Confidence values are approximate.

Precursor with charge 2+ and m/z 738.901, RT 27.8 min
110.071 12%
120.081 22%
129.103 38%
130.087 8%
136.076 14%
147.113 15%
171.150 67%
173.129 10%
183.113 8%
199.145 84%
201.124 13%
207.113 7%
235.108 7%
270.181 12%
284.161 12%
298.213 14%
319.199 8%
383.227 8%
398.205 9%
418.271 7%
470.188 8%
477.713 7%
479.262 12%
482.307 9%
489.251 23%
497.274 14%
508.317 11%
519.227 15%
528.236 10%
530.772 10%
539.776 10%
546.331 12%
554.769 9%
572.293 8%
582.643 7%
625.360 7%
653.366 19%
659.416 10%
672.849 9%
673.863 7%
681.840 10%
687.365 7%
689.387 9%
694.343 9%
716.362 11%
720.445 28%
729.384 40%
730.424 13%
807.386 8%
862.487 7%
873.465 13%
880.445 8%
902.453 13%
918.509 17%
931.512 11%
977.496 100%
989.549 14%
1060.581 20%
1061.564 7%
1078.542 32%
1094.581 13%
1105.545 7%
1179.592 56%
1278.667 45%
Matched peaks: 147.11 [y1+ +K], 508.32 [y4+ +TFL], 880.45 [y7+ +NEE], 977.50 [y8+ +P], 489.25 [y8++], 1078.54 [y9+ +T], 539.78 [y9++], 1179.59 [y10+ +T], 1278.67 [y11+ +V], 199.15 [b2+ +VV], 298.21 [b3+ +V], 129.10 [y1-H2O+], 130.09 [y1-NH3+], 530.77 [y9-H2O++], 171.15 [a2+], 173.13 [int. VT-CO], 183.11 [int. VT-H2O], 201.12 [int. VT], 470.19 [int. PNEE], 120.08 [immonium F]
Interpretation: VVVTTPNEETFLK
Estimated probability: 0.99
Other contenders: none found
PTMs: none
Intensity explained: 53%
Organism: Methanococcus maripaludis
Order not shown by the fragments: N7-E9, T10-L12
Likely interfering peptide: VVALYIEGLKDEK, charge 2, m/z 738.92; its peaks: 270.18 [b3+], 546.33 [b5+], 659.42 [b6+], 689.39 [y6+], 931.51 [y8+], 1094.58 [y9+]

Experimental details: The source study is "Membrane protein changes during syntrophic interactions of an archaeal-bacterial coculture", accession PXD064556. Species in the dataset: Nitratidesulfovibrio vulgaris str. Hildenborough and Methanococcus maripaludis S2. Experimental condition: treatment: monoculture; material: whole cells; medium: CCMA medium, anaerobic, 37 °C; time: stationary phase. Proteins were subjected to digestion with trypsin. Spectra were recorded on Orbitrap Exploris 480 using HCD fragmentation.